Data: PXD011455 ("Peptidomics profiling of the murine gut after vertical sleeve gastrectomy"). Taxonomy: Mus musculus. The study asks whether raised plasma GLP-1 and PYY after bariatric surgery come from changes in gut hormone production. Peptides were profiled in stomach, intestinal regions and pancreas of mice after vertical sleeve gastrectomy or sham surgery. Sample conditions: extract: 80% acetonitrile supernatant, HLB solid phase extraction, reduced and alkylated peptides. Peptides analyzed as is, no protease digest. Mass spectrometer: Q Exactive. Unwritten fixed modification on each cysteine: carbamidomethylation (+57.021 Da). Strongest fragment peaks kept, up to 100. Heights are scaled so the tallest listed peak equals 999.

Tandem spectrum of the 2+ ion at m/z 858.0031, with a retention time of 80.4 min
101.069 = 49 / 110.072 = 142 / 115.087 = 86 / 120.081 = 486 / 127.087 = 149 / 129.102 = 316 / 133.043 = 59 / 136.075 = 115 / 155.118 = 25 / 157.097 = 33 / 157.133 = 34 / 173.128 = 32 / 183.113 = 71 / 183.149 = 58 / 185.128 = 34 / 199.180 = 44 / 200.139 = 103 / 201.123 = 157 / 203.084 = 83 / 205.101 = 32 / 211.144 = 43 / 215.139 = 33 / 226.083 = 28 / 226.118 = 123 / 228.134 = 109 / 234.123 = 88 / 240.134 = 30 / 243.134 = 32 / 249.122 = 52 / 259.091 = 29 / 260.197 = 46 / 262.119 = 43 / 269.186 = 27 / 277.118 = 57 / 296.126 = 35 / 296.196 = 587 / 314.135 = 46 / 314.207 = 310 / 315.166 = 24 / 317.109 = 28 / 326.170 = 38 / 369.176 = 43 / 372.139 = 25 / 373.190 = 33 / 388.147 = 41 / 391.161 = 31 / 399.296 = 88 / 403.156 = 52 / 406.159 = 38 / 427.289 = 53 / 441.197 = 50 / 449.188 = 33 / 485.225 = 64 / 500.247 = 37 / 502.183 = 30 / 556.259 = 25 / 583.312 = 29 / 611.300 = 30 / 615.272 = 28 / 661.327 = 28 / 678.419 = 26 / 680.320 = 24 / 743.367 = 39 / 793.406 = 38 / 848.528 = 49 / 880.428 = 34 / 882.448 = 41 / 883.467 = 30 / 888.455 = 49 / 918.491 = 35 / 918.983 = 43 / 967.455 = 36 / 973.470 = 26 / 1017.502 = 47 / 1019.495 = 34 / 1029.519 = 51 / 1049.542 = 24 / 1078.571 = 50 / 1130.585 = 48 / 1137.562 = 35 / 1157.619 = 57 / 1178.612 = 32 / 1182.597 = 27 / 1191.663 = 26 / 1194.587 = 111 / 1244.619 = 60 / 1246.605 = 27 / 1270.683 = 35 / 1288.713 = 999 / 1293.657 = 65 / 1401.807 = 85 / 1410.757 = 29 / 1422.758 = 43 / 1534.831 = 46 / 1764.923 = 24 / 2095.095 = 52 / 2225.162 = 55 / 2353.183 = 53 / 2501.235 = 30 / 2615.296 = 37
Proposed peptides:
1. ISLLPLDDGLSLAFKI	strong
Modifications: none | Molecular formula: C81H135N17O23 | Monoisotopic mass: 1713.9917 Da | Share of listed intensity explained: 46% | From protein: Catechol O-methyltransferase domain-containing protein 1 (Comtd1, Q8BIG7) | Location: 247-262 | Protein's organism: Mus musculus | Measured neutral mass: 1713.992 Da
Marked peaks: 260.20 = y2, 678.42 = y6, 848.53 = y8, 1078.57 = y10, 1191.66 = y11, 1288.71 = y12, 1401.81 = y13, 201.12 = b2, 314.21 = b3, 427.29 = b4, 183.11 = b2-H2O, 296.20 = b3-H2O, 173.13 = a2, 399.30 = a4, 157.13 = LA-CO internal, 183.15 = LP-CO internal, 185.13 = LA internal, 211.14 = LP internal, 326.17 = PLD internal, 441.20 = PLDD internal, 611.30 = PLDDGL internal, 120.08 = F immonium